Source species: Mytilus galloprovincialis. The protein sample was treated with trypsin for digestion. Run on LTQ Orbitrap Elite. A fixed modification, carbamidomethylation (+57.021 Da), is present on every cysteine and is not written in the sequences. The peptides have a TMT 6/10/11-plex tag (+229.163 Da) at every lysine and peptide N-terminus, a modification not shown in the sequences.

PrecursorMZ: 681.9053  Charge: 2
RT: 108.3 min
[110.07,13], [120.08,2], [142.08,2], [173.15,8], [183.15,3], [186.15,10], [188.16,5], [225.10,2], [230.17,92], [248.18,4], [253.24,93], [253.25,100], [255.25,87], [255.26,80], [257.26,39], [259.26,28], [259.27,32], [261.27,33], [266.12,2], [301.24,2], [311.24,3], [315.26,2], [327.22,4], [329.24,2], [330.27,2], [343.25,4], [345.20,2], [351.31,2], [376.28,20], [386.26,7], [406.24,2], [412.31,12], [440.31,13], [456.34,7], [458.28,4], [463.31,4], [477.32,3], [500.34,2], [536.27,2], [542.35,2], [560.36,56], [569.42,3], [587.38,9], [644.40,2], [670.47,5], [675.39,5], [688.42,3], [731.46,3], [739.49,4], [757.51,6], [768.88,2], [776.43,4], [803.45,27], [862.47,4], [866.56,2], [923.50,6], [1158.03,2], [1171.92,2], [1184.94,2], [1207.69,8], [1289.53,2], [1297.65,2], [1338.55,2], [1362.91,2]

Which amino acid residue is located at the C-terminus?
K = lysine.

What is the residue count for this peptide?
Residue count: 8.

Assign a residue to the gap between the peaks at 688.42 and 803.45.
Gap of 115.03 observed, consistent with residue mass 115.03 for aspartate (D).

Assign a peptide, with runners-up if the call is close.
#1 PIFTDPSK, 99%

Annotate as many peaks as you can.
230.17 cleaved tag; 560.36 y(3); 803.45 b(5); 376.28 y(1); 440.31 b(2); 412.31 a(2); 587.38 b(3); 923.50 y(6); 675.39 y(4); 463.31 y(2); 776.43 y(5); 327.22 b(1); 688.42 b(4); 120.08 imm(F); 542.35 y(3)-H2O

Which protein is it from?
LEM domain-containing protein (MGAL_10B036253, A0A8B6C2F3), residues 2 to 9.